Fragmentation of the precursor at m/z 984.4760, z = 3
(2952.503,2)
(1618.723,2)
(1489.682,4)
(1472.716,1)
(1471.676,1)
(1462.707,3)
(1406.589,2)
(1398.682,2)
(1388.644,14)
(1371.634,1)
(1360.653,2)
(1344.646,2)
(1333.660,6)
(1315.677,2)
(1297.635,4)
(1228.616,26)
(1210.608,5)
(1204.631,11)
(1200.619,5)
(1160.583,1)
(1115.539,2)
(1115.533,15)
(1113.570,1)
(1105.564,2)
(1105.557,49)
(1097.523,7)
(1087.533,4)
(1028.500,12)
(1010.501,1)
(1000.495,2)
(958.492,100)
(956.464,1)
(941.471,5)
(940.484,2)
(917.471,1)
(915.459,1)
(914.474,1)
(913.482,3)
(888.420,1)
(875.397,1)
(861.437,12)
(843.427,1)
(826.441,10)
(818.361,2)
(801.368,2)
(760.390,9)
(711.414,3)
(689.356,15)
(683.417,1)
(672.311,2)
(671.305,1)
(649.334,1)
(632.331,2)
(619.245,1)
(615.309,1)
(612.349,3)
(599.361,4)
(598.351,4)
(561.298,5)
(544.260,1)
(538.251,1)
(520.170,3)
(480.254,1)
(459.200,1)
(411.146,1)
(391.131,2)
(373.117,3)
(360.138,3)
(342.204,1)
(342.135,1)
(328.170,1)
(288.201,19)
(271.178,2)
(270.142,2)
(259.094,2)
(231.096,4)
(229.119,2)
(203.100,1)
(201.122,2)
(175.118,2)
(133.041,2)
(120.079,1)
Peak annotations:
imm(F): 120.079
y1: 175.118
a2: 201.122
b2: 229.119
internal TE: 231.096
internal EE: 259.094
internal PTA: 270.142
y2-NH3: 271.178
y2: 288.201
b3: 342.204
internal TEE: 360.138
internal C(cam)TEE: 520.170
y5: 561.298
b5: 612.349
y6-NH3: 615.309
y6: 632.331
a6: 683.417
y7: 689.356
b6: 711.414
y8: 760.390
b14-NH3 2+: 801.368
b7: 826.441
y9-H2O: 843.427
y9: 861.437
b8: 913.482
y10-H2O: 940.484
y10-NH3: 941.471
y10: 958.492
b9-H2O: 1010.501
b9: 1028.500
y11-H2O: 1087.533
b10-H2O: 1097.523
y11: 1105.564
b10: 1115.533
a11: 1200.619
y12: 1204.631
b11-H2O: 1210.608
b11: 1228.616
y13-H2O: 1315.677
y13: 1333.660
a12: 1360.653
b12-NH3: 1371.634
b12: 1388.644
y14: 1462.707
b13-H2O: 1471.676
b13: 1489.682
b14: 1618.723
Peptide: DLLNRVDSDSLC(cam)TEEVFPTAGAGTDLR (firm)
Modified residues: carbamidomethylation on C12 | Elemental formula: C123H199N35O47S | Calculated mass: 2950.3978 Da | Precursor error: +2.8 ppm | Explained intensity: 76% | Bond coverage: 22 of 26 | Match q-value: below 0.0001

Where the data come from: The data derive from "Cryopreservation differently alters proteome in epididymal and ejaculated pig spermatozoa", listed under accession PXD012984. Species of origin: Sus scrofa domesticus. Conditions of this sample: material: spermatozoa. Proteins were cut into peptides with trypsin. Spectra from TripleTOF 5600.